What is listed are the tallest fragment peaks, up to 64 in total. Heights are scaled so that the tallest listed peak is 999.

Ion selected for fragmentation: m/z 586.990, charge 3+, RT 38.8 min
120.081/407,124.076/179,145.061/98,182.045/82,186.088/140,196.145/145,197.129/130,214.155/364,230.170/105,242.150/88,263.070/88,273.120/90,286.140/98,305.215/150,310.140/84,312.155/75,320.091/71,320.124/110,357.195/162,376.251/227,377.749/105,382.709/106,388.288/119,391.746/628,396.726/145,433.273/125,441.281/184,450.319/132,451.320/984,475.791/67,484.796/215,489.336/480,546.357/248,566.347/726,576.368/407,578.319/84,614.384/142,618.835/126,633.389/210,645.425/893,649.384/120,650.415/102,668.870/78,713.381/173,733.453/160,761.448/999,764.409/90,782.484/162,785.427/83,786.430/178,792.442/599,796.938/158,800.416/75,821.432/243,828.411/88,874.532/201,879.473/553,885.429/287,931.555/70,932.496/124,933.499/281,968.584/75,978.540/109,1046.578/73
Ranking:
- [TMTpro]-AISGQLGDM[Oxidation]DK[TMTpro] [very strong]
Backbone bonds with an ion: 10 of 10
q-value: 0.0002
From protein: Protein piccolo (Pclo, Q9QYX7)
Location: 1052-1062
Organism: Mus musculus
Neutral mass: 1757.948 Da
Assignments: y1 451.320, y2 566.347, y3 713.381, y3^2 357.195, y4 828.411, y5 885.429, b1 376.251, b2 489.336, b3 576.368, b4 633.389, b5 761.448, b6 874.532, b7 931.555, b8 1046.578, y3-CH4SO 649.384, y4-CH4SO 764.409, y5-CH4SO 821.432, a5 733.453, internal SGQ 273.120, internal LGD 286.140, internal GDM[Oxidation] 320.091, cleaved tag 305.215

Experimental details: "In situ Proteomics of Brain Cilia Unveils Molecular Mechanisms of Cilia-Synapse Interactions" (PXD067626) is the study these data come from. The sample was obtained from Mus musculus. Sample conditions: extract: streptavidin-enriched biotinylated proteins; fraction: fraction 5. Digestion of the proteins employed trypsin. Fragmentation: HCD.